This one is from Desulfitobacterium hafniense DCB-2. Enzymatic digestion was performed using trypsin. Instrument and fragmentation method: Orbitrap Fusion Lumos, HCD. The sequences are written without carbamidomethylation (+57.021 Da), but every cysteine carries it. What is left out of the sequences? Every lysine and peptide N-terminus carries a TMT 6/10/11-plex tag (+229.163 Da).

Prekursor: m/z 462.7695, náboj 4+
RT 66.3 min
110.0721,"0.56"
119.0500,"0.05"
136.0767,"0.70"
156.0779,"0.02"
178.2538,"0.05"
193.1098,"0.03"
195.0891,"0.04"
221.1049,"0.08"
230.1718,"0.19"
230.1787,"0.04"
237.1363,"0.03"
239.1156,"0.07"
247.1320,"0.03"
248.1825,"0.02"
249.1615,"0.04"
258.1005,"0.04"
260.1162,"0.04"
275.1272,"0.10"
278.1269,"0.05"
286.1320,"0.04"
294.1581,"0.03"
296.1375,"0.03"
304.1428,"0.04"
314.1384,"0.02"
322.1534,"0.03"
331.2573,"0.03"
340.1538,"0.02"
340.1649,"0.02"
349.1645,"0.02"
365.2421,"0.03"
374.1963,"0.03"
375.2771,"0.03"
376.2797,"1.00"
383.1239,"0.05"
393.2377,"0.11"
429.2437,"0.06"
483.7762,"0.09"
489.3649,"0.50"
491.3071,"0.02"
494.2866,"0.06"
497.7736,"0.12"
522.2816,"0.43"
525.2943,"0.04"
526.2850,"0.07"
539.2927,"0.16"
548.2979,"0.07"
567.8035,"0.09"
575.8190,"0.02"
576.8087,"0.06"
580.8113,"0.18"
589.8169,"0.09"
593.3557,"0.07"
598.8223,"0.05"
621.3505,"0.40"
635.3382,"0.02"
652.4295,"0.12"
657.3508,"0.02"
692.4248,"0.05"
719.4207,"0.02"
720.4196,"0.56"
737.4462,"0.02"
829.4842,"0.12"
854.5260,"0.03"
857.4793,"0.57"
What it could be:
1. YEVVHHTTYLK (99%)
Modified residues: only the fixed ones
Formula: C81[13C]8H136N18[15N]2O22
Share of listed intensity explained: 82%
From protein: 4Fe-4S ferredoxin-type domain-containing protein (Dhaf_4528, B8FWN1)
Measured neutral mass: 1847.049 Da
Fragment assignments: 376.28 y1 | 136.08 imm(Y) | 857.48 b5 | 720.42 b4 | 110.07 imm(H) | 489.36 y2 | 522.28 b2 | 621.35 b3 | 230.17 whole tag | 539.29 b7-H2O^2 | 829.48 a5 | 497.77 b6^2 | 652.43 y3 | 393.24 b1 | 275.13 int. HH | 589.82 b8-H2O^2 | 221.10 int. HT-H2O | 548.30 b7^2 | 593.36 a3 | 239.12 int. HT | 494.29 a2 | 429.24 b5^2 | 598.82 b8^2 | 692.42 a4 | 322.15 int. HTT-H2O | 365.24 a1 | 854.53 y5 | 247.13 int. HH-CO | 374.20 int. VHH | 237.14 int. VH | 340.16 int. HTT